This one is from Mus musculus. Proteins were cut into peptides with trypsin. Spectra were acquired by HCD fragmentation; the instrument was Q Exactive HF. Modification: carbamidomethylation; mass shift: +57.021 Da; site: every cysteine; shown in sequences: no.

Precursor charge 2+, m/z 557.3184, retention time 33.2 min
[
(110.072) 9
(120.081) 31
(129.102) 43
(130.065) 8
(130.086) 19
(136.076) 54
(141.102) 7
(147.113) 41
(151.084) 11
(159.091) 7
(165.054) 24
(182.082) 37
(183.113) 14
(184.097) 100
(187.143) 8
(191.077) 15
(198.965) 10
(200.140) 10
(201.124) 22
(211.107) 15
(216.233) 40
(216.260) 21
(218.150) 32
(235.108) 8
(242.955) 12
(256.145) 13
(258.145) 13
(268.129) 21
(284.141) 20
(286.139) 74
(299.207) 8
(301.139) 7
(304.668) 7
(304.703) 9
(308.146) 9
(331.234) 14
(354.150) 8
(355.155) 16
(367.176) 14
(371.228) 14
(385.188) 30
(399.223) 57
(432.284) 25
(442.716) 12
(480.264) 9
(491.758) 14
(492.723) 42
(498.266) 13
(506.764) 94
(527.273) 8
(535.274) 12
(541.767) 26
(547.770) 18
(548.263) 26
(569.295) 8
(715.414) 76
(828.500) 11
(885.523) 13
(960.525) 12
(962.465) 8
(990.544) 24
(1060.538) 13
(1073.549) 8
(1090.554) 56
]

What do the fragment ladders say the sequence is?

The precursor at m/z 557.3184, charge 2+, has a neutral mass of 1112.622 Da.

The y series is read from the C-terminus and starts from water plus a proton (19.018):
y1 147.113: +128.095 = K
y2 218.150: +71.037 = A
y3 331.234: +113.084 = L/I
y4 432.284: +101.050 = T
y6 715.414: +283.130 = a gap that fits P + W (order open)
y7 828.500: +113.086 = L/I
y8 885.523: +57.023 = G
Remaining mass between the last y ion and MH+: 228.11 = a gap that fits D + L/I, or E + V, or M + P (order open)

Starting from a proton (1.007), the b series reads from the N-terminus:
b2 286.139: +285.132 = a gap that fits E + R, or V + W (order open)
b3 399.223: +113.084 = L/I

That gives <228.11>GL<283.130>TLAK; these steps do not settle the rest. L stands for leucine or isoleucine, which have the same mass.

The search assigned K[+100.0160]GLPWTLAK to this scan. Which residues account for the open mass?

228.11 Da is K[+100.0160], whose residues add up to 228.111.
283.130 Da is PW, whose residues add up to 283.132.
Its calculated mass is 1112.623 Da, and the precursor gives 1112.622.

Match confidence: almost certain
Assignments: 129.102 [y1-H2O], 130.086 [y1-NH3], 147.113 [y1], 159.091 [immonium W], 200.140 [y2-H2O], 201.124 [a1], 218.150 [y2], 258.145 [a2], 268.129 [b2-H2O], 286.139 [b2], 331.234 [y3], 367.176 [PWT-H2O internal], 371.228 [a3], 385.188 [PWT internal], 399.223 [b3], 432.284 [y4], 715.414 [y6], 828.500 [y7], 885.523 [y8]